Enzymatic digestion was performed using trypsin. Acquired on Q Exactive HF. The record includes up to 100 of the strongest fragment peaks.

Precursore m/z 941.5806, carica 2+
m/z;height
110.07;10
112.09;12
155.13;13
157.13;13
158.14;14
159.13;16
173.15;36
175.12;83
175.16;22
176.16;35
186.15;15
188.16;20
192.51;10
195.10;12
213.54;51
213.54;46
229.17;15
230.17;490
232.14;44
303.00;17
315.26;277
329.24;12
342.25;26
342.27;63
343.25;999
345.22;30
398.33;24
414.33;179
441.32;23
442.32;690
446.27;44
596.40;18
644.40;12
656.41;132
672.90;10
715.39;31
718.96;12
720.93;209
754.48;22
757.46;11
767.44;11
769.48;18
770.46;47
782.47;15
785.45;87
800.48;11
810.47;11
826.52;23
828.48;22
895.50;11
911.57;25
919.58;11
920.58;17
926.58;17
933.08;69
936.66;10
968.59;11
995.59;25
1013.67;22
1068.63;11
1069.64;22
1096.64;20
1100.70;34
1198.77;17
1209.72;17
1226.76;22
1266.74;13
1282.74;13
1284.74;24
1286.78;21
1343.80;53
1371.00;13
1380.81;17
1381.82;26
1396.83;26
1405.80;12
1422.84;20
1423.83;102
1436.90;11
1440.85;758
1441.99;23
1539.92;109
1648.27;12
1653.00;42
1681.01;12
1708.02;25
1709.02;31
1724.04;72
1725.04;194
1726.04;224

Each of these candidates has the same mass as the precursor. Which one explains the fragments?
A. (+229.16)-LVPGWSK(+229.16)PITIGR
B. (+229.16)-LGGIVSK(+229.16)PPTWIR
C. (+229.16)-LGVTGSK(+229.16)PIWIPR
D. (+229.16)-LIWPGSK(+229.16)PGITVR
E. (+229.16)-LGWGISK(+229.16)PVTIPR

A, peptide (+229.16)-LVPGWSK(+229.16)PITIGR.

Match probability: 0.99
Explained peaks: 112.09 is imm R-NH3; 175.12 is y1; 230.17 is intact tag; 232.14 is y2; 315.26 is a1; 343.25 is b1; 345.22 is y3; 414.33 is a2; 442.32 is b2; 446.27 is y4; 596.40 is b4; 656.41 is y6; 718.96 is b9²⁺; 720.93 is y11²⁺; 754.48 is a5; 769.48 is b10²⁺; 770.46 is y12²⁺; 782.47 is b5; 785.45 is int PGWSK(+229.16); 933.08 is parent-NH3²⁺; 1013.67 is y7; 1100.70 is y8; 1198.77 is a7; 1226.76 is b7; 1286.78 is y9; 1343.80 is y10; 1422.84 is y11-H2O; 1423.83 is y11-NH3; 1436.90 is b9; 1440.85 is y11; 1539.92 is y12